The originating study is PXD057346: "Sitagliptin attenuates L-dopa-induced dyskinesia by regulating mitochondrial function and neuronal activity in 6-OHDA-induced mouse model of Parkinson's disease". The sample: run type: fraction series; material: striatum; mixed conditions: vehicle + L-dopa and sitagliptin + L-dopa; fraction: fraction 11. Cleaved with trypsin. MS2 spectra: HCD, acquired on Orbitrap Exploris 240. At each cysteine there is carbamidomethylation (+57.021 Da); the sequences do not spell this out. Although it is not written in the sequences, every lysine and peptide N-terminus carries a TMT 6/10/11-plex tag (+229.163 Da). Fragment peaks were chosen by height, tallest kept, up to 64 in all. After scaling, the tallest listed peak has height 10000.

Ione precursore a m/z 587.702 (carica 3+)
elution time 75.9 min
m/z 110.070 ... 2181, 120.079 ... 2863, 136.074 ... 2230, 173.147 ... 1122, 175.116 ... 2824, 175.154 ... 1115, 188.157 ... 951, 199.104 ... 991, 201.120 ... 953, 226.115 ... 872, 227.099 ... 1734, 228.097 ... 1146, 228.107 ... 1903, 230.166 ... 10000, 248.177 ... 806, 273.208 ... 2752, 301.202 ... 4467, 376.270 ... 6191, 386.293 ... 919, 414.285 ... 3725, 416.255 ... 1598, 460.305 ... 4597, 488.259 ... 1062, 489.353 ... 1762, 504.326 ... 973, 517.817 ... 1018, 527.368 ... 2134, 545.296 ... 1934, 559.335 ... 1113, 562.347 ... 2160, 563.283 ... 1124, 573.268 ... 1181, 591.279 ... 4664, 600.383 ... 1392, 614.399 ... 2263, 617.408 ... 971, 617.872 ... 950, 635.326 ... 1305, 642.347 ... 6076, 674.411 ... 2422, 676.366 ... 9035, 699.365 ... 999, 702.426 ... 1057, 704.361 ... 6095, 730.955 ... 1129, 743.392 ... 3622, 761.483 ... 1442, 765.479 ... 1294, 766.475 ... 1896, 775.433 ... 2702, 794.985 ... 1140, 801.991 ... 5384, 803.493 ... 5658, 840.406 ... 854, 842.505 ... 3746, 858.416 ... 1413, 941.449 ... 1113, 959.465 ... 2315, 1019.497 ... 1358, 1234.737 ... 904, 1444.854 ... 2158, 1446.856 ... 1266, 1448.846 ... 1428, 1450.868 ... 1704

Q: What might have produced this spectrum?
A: AILSLDKWK
Confidence in the match: 99%
Next best: none found

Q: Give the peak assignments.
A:
376.270,y1
562.347,y2
460.305,y3^2
517.817,y4^2
1234.737,y6
617.872,y6^2
674.411,y7^2
730.955,y8^2
301.202,b1
414.285,b2
527.368,b3
614.399,b4
842.505,b6
600.383,b7^2
273.208,a1
386.293,a2
230.166,cleaved tag

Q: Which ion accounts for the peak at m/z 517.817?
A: m/z 517.817 corresponds to y4^2, i.e. the last 4 residues (DKWK), charge 2+.